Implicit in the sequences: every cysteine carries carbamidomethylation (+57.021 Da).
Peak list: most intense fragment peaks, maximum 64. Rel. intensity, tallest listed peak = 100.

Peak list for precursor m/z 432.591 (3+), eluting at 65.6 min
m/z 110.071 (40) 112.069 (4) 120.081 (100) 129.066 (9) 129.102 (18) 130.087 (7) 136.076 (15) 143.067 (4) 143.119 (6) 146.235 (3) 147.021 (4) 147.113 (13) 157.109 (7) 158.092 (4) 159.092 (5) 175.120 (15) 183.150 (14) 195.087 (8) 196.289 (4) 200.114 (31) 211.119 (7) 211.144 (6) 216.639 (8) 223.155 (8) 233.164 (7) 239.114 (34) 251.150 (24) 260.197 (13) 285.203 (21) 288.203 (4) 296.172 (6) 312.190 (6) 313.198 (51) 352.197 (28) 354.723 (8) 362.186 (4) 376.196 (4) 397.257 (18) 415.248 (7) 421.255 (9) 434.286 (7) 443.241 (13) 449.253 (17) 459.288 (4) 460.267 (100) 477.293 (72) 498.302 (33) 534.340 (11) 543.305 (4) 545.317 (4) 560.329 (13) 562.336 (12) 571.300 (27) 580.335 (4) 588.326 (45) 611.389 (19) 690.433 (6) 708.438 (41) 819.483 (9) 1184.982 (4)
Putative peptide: [Carbamyl]-RLFQPLTHLK
Assignment confidence: 90%
Competing matches: none
Calculated monoisotopic mass: 1294.7510 Da; Backbone bonds with an ion: 9 of 9; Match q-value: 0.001; Protein's organism: Homo sapiens
Fragment matches:
110.071	immonium H
120.081	immonium F
129.102	y1-H2O
130.087	y1-NH3
147.113	y1
183.150	int(PL-CO)
200.114	b1
211.119	int(TH-CO)
211.144	int(PL)
223.155	int(HL-CO)
239.114	int(TH)
251.150	int(HL)
260.197	y2
285.203	a2
296.172	b2-NH3
312.190	int(PLT)
313.198	b2
352.197	int(LTH)
354.723	y6++
397.257	y3
443.241	b3-NH3
449.253	int(PLTH)
460.267	b3
498.302	y4
560.329	a4
562.336	int(PLTHL)
571.300	b4-NH3
588.326	b4
611.389	y5
690.433	y6-H2O
708.438	y6

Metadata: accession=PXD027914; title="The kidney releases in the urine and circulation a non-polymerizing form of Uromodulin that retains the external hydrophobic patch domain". The sample analysed here came from Homo sapiens. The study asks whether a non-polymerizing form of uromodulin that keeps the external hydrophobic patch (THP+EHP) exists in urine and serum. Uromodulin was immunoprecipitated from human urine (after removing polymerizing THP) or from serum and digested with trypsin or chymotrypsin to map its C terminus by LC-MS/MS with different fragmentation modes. Proteins were proteolysed with trypsin. Spectra were acquired by HCD fragmentation.